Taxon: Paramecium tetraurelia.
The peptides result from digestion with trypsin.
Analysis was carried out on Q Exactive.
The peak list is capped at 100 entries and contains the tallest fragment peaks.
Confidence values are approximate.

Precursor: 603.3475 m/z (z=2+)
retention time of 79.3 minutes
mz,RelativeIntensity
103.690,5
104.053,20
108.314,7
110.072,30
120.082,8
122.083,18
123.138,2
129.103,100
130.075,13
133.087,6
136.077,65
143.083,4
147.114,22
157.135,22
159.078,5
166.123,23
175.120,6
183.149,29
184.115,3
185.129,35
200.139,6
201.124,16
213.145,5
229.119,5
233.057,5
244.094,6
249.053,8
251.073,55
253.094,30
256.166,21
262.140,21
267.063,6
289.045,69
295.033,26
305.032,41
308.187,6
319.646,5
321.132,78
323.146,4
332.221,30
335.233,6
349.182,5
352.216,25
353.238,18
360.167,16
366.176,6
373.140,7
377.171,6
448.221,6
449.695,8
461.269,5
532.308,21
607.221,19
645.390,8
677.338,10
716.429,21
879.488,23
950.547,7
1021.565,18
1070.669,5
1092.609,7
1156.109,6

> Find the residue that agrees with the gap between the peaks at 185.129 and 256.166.
Between the peaks lies a gap of 71.037, matching alanine (A), for which the residue mass is 71.037.

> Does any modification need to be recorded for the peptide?
No, nothing to report.

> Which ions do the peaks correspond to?
147.114 y1
461.269 y4
532.308 y5
645.390 y6
716.429 y7
879.488 y8
950.547 y9
1021.565 y10
1092.609 y11
185.129 b2
256.166 b3
129.103 y1-H2O
157.135 a2
136.077 imm Y

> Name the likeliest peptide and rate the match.
- IAAAYAIANSIK (99%)